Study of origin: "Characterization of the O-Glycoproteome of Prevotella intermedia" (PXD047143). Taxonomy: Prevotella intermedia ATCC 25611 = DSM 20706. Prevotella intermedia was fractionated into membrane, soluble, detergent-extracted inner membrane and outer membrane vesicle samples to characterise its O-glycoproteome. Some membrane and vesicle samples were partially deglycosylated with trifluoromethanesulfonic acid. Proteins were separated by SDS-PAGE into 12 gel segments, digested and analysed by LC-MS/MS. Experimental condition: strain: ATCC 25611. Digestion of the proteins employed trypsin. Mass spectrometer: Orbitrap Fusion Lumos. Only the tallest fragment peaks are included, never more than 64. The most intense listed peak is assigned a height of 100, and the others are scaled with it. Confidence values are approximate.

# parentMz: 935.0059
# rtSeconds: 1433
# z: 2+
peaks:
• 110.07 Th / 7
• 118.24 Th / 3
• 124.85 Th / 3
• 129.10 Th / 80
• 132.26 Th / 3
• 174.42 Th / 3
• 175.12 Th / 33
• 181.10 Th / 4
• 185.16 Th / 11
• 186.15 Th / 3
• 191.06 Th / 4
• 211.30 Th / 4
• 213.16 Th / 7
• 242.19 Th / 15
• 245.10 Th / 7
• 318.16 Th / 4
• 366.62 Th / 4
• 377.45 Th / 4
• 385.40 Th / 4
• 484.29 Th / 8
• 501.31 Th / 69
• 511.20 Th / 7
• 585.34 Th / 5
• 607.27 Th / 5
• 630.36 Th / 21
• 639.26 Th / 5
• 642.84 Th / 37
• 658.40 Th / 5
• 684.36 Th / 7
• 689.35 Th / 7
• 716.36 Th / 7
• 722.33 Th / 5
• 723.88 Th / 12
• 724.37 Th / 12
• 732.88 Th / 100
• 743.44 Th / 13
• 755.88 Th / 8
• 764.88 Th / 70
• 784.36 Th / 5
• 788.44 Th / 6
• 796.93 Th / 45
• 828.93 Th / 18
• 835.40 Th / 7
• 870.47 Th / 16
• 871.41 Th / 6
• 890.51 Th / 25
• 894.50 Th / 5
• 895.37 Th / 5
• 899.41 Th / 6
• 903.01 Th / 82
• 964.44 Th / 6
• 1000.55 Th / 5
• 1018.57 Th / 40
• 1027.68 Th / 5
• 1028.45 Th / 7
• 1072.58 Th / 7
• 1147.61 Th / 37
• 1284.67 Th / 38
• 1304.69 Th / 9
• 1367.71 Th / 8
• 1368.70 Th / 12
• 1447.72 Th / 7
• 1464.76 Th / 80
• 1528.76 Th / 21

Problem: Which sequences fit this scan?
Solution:
#1 VLKPM[Oxidation]HEQFIEPTKR [99%]

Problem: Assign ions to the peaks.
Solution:
- 175.12: y1
- 501.31: y4
- 630.36: y5
- 743.44: y6
- 890.51: y7
- 1018.57: y8
- 1147.61: y9
- 1284.67: y10
- 642.84: y10²⁺
- 1528.76: y12
- 764.88: y12²⁺
- 828.93: y13²⁺
- 213.16: b2
- 585.34: b5
- 1368.70: b11
- 484.29: y4-NH3
- 1000.55: y8-H2O
- 1367.71: y11-CH4SO
- 1464.76: y12-CH4SO
- 732.88: y12-CH4SO²⁺
- 755.88: y12-H2O²⁺
- 796.93: y13-CH4SO²⁺
- 658.40: b6-CH4SO
- 1304.69: b11-CH4SO
- 724.37: b12-H2O²⁺
- 185.16: a2
- 903.01: precursor-CH4SO²⁺
- 242.19: int. LK
- 245.10: int. PM[Oxidation]
- 511.20: int. PM[Oxidation]HE
- 639.26: int. PM[Oxidation]HEQ
- 110.07: imm(H)

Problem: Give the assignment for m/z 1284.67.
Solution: The peak at m/z 1284.67 belongs to y10, i.e. the last 10 residues (HEQFIEPTKR), charge 1+.